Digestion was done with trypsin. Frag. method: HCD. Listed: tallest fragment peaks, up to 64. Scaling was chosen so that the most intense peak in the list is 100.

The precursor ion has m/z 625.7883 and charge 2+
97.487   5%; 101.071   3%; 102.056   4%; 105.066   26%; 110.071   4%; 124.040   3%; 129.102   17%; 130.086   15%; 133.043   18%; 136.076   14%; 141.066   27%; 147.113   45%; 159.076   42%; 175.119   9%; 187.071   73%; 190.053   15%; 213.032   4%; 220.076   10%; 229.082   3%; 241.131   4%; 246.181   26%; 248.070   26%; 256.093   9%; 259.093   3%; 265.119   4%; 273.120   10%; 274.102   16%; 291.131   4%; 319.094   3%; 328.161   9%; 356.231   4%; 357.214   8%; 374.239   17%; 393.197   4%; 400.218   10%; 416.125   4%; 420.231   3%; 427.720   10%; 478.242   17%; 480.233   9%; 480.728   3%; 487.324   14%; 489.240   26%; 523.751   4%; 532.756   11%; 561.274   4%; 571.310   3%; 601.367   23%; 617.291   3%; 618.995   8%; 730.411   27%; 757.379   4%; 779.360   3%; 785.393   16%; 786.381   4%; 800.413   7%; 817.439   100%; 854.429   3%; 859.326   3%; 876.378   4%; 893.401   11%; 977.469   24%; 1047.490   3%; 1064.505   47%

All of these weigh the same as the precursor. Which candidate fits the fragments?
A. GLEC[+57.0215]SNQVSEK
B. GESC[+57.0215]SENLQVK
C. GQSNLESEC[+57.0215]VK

Choose B, GESC[+57.0215]SENLQVK.

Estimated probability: 99%
What each peak is: 147.113 y1, 246.181 y2, 374.239 y3, 487.324 y4, 601.367 y5, 730.411 y6, 817.439 y7, 977.469 y8, 489.240 y8 2+, 1064.505 y9, 532.756 y9 2+, 187.071 b2, 274.102 b3, 129.102 y1-H2O, 130.086 y1-NH3, 356.231 y3-H2O, 357.214 y3-NH3, 800.413 y7-NH3, 400.218 y7-H2O 2+, 480.233 y8-H2O 2+, 480.728 y8-NH3 2+, 523.751 y9-H2O 2+, 256.093 b3-H2O, 416.125 b4-H2O, 859.326 b8-H2O, 159.076 a2, 220.076 internal-SC[+57.0215]-CO, 248.070 internal-SC[+57.0215], 101.071 Q immonium, 102.056 E immonium, 133.043 C(cam) immonium